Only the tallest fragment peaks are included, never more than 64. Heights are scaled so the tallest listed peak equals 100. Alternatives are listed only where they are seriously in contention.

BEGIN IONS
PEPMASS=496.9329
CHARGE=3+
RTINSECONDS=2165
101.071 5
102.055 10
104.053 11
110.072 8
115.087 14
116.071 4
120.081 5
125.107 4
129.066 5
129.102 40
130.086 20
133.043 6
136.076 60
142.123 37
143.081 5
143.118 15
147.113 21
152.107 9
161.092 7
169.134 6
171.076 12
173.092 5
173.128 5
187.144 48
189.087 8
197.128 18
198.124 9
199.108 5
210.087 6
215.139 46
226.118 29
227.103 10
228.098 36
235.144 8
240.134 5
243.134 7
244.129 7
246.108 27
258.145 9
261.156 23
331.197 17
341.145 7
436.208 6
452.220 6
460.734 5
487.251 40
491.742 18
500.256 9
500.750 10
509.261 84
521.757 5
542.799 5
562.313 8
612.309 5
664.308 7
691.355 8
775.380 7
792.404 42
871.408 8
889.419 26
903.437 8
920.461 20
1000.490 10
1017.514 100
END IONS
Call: ITSGIPQTERMQK [99%]
Modifications: none; Calculated monoisotopic mass: 1487.7766 Da; Mass error: +0.2 ppm; Matched intensity: 63%; Protein match: SAP domain-containing ribonucleoprotein (Sarnp, Q9D1J3); Protein's organism: Mus musculus; Measured neutral mass: 1487.777 Da; Residues whose order the peaks leave open: I1-T2, S3-I5, R10-Q12
Ion assignments: 1017.514 (y8+) | 509.261 (y8++) | 187.144 (a2+) | 215.139 (b2+) | 792.404 (y6+) | 129.102 (y1-H2O+) | 228.098 (TSG-H2O internal) | 226.118 (PQ internal) | 246.108 (TSG internal) | 147.113 (y1+) | 920.461 (y7+) | 130.086 (y1-NH3+) | 197.128 (b2-H2O+) | 171.076 (TS-H2O internal) | 104.053 (immonium M) | 1000.490 (y8-NH3+) | 500.750 (y8-NH3++) | 102.055 (immonium E) | 198.124 (PQ-CO internal) | 258.145 (y2-NH3+) | 500.256 (y8-H2O++) | 562.313 (y4+) | 903.437 (y7-NH3+) | 691.355 (y5+) | 189.087 (TS internal) | 161.092 (TS-CO internal) | 775.380 (y6-NH3+) | 452.220 (y7-NH3++) | 612.309 (PQTER internal) | 460.734 (y7++) | 101.071 (immonium Q)

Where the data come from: The sample analysed here came from Mus musculus. The sample: fraction: SAX fraction pH 11. The sample was digested using trypsin. Spectra were acquired by HCD fragmentation.